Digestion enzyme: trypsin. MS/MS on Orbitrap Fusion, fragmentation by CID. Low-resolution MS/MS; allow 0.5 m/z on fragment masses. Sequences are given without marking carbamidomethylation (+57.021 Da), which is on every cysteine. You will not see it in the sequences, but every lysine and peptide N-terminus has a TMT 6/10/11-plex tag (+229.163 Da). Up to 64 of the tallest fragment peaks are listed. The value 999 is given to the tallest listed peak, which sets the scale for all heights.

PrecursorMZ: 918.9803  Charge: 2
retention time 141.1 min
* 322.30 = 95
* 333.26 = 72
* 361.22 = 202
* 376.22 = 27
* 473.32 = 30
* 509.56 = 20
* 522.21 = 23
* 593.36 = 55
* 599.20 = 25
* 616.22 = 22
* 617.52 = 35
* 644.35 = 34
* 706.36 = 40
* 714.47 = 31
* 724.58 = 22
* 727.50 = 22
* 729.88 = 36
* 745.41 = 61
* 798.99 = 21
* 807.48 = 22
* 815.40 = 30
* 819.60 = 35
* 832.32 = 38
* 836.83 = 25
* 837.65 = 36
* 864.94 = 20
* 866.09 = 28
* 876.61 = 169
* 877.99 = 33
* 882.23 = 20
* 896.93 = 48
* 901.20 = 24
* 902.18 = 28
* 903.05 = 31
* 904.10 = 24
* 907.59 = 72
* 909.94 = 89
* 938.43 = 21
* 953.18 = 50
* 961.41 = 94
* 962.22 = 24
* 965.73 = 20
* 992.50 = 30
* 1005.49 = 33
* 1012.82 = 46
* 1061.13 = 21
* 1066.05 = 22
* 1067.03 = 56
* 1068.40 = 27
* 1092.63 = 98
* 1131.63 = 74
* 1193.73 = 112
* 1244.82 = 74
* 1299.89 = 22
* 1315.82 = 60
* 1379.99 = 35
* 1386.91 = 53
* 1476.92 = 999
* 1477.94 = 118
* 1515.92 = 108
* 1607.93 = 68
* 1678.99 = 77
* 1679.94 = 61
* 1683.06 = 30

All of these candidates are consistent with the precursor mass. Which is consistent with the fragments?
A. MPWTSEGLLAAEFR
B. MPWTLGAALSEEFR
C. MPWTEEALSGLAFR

A

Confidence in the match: very high
Marked peaks: 322.30 [y_2] | 333.26 [a_1] | 361.22 [b_1] | 593.36 [y_5] | 644.35 [b_3] | 706.36 [y_6] | 727.50 [b_4-H2O] | 745.41 [b_4] | 819.60 [y_7] | 876.61 [y_8] | 909.94 [p-H2O²⁺] | 961.41 [b_6] | 962.22 [b_6 iso1] | 1092.63 [y_10] | 1131.63 [b_8] | 1193.73 [y_11] | 1244.82 [b_9] | 1315.82 [b_10] | 1386.91 [b_11] | 1476.92 [y_13] | 1477.94 [y_13 iso1] | 1515.92 [b_12]